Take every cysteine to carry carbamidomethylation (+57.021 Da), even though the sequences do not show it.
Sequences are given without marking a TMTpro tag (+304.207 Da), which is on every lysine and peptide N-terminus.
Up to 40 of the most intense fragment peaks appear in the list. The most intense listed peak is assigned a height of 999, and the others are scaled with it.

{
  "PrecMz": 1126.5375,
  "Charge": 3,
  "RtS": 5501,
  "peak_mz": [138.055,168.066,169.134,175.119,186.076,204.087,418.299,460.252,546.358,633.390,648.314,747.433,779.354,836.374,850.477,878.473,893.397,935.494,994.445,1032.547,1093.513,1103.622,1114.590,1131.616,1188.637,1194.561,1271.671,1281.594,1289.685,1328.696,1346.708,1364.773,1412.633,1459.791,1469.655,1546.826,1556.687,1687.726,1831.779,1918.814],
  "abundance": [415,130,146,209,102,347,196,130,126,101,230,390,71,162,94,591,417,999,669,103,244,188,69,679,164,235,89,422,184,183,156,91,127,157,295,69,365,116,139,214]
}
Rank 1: IGASNMGPVGTGISGSMSGMSTVTGGMGMGLDR
Assignment confidence: 99%
Fragment ions:
y1: 175.119
y4: 460.252
y6: 648.314
y7: 779.354
y8: 836.374
y9: 893.397
y10: 994.445
y11: 1093.513
y12: 1194.561
y13: 1281.594
y14: 1412.633
y15: 1469.655
y16: 1556.687
y17: 1687.726
y19: 1831.779
y20: 1918.814
b1: 418.299
b3: 546.358
b4: 633.390
b5: 747.433
b6: 878.473
b7: 935.494
b8: 1032.547
b9: 1131.616
b10: 1188.637
b11: 1289.685
b12: 1346.708
b13: 1459.791
b14: 1546.826
b9-NH3: 1114.590
b11-H2O: 1271.671
b12-H2O: 1328.696
a6: 850.477
a9: 1103.622

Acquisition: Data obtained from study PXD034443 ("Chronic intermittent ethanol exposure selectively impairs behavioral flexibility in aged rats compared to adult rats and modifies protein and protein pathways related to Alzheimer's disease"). This one is from Rattus norvegicus. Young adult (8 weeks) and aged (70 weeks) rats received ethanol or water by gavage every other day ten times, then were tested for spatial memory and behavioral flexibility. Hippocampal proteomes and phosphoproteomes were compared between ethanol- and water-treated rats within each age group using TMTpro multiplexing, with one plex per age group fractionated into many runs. Experimental condition: material: hippocampus; time: young adult (8 weeks old at start); tmt mix: ethanol gavage and water gavage rats; fraction: 10. Cleavage enzyme: trypsin. Instrument used: Q Exactive HF.